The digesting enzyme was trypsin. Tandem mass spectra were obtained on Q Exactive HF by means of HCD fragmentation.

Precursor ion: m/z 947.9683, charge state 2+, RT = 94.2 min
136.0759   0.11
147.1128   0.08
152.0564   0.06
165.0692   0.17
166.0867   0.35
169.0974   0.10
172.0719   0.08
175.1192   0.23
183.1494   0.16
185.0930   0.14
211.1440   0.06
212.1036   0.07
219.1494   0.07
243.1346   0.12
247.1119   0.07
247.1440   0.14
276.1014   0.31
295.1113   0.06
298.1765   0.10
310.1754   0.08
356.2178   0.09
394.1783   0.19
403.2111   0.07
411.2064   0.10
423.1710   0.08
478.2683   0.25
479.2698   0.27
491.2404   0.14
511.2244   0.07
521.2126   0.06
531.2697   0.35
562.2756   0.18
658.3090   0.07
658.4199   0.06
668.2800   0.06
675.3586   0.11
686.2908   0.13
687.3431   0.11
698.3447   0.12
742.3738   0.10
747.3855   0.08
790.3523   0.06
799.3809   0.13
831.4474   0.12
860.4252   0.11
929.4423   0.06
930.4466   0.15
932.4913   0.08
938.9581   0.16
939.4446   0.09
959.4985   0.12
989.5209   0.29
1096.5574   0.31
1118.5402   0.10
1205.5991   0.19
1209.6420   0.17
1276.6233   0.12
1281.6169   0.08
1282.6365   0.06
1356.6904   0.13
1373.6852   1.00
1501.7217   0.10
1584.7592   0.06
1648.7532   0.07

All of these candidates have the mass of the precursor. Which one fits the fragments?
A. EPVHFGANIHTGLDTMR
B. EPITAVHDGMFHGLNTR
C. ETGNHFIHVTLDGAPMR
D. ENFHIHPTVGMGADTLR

Chosen: C (ETGNHFIHVTLDGAPMR). Ion types: b and y; matched: 4 for A, 1 for B, 11 for C and 1 for D.

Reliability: firm, 99%
Peak annotations:
| m/z | ion |
|---|---|
| 531.2697 | y5 |
| 1096.5574 | y10 |
| 175.1192 | y1 |
| 1209.6420 | y11 |
| 938.9581 | precursor-H2O^2 |
| 1356.6904 | y12 |
| 686.2908 | b6 |
| 799.3809 | b7 |
| 959.4985 | y9 |
| 860.4252 | y8 |
| 1118.5402 | b10-H2O |
| 939.4446 | precursor-NH3^2 |
| 747.3855 | y13^2 |
| 403.2111 | y3 |
| 668.2800 | b6-H2O |
| 521.2126 | b5-H2O |